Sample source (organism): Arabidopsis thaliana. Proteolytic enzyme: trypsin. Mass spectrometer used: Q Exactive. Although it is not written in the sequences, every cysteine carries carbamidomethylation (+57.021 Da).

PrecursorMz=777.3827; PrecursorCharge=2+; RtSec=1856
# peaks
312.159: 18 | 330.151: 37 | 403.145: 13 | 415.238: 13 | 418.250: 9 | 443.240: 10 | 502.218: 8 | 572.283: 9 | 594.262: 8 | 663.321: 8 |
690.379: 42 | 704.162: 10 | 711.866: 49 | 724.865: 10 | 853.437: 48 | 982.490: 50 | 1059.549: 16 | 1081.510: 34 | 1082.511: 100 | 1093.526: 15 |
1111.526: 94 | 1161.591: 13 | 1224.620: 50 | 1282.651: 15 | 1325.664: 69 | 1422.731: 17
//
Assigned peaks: none
Putative peptide: none found
Neutral mass: 1552.751 Da